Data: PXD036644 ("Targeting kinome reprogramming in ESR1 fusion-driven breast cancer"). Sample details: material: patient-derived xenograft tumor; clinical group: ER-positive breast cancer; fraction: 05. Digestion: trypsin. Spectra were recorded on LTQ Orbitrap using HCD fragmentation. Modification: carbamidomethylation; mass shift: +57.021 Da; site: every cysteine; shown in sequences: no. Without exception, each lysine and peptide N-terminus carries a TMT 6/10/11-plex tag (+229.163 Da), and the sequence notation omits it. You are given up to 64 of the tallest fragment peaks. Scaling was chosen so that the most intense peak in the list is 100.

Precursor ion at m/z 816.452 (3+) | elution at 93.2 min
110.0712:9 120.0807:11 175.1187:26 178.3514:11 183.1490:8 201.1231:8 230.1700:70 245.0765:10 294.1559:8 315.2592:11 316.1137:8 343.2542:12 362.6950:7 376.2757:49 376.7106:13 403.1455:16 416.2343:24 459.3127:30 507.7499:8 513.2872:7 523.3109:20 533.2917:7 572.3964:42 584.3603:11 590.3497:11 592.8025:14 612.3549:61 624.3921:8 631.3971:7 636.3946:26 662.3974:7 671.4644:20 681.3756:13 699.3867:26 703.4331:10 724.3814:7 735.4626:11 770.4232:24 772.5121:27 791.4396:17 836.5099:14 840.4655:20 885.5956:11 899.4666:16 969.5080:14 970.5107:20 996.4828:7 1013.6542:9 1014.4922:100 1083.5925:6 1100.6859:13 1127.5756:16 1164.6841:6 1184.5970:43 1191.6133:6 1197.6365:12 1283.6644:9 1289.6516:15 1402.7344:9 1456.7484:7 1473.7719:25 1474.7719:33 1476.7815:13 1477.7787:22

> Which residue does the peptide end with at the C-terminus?
Lysine, written K.

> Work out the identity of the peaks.
y1 +K at 376.2757, y2 +M[+15.9949] at 523.3109, y3 +L at 636.3946, y4 +V at 735.4626, y5 +T at 836.5099, y9 at 1164.6841, b2 +GE at 416.2343, b3 +P at 513.2872, b4 +V at 612.3549, b5 +S at 699.3867, b6 +A at 770.4232, b7 +E at 899.4666, b8 +D at 1014.4922, b9 +L at 1127.5756, b10 +G at 1184.5970, b11 +V at 1283.6644, y2-CH4SO at 459.3127, y3-CH4SO at 572.3964, y4-CH4SO at 671.4644, y5-CH4SO at 772.5121, y6-CH4SO at 885.5956, y8-CH4SO at 1013.6542, y9-CH4SO at 1100.6859, b5-H2O at 681.3756, b8-H2O at 996.4828, a4 at 584.3603, TV internal at 201.1231, ED internal at 245.0765, AED internal at 316.1137, SAED internal at 403.1455, cleaved tag at 230.1700

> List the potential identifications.
GEPVSAEDLGVSGALTVLM[+15.9949]K, probability 99%

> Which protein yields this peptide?
C-1-tetrahydrofolate synthase, cytoplasmic (MTHFD1, P11586, Homo sapiens), residues 597 to 616.

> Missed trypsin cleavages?
Zero.

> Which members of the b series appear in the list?
b2, b3, b4, b5, b6, b7, b8, b9, b10 and b11.

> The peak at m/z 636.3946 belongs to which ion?
The peak at m/z 636.3946 comes from y3, that is, the last 3 residues (LMK), charge 1+.